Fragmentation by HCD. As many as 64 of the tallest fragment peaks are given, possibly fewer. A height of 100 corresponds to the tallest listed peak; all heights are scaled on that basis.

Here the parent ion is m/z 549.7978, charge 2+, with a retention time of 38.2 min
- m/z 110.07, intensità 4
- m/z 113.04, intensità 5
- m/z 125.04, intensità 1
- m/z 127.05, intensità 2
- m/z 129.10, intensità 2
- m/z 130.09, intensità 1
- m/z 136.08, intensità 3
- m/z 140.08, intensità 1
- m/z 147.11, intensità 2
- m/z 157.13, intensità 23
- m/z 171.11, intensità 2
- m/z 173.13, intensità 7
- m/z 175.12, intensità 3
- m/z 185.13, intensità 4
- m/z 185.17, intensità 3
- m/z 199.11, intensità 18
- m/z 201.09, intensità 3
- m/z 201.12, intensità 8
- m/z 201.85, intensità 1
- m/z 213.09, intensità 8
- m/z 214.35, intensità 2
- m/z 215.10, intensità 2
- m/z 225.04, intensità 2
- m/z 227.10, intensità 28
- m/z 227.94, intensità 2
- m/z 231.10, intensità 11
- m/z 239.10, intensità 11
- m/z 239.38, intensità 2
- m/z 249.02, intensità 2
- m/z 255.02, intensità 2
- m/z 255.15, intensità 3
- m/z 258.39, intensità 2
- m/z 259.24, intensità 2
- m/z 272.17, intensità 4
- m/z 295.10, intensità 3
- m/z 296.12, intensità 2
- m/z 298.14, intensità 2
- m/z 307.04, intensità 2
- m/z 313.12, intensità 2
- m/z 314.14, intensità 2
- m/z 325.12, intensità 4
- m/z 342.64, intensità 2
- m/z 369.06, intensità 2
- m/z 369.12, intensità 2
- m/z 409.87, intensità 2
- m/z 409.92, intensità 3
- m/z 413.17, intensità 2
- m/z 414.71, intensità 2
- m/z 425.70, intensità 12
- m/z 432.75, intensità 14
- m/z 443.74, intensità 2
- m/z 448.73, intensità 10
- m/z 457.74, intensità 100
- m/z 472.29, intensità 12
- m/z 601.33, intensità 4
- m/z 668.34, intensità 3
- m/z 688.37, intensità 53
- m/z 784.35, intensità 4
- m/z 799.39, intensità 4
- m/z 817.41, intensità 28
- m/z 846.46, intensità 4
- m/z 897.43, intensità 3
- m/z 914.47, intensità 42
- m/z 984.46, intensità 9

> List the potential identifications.
- ALPESESLPR (confidence 0.99)

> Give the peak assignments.
y1	175.12
y2	272.17
y4	472.29
y5	601.33
y6	688.37
y7	817.41
y8	914.47
y8²⁺	457.74
b2	185.13
y2-NH3	255.15
y7-H2O	799.39
y8-NH3	897.43
y8-H2O²⁺	448.73
a2	157.13
internal SL-CO	173.13
internal PE-CO	199.11
internal SL	201.12
internal PE	227.10
internal PES-H2O	296.12
internal PES	314.14

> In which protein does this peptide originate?
Melanoma-associated antigen C3 (MAGEC3, Q8TD91), residues 444 to 453.

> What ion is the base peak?
The annotation at m/z 457.74 is y8²⁺, which stands for the last 8 residues (PESESLPR), charge 2+.

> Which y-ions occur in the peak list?
y1, y2, y4, y5, y6, y7 and y8.

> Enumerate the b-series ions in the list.
b2.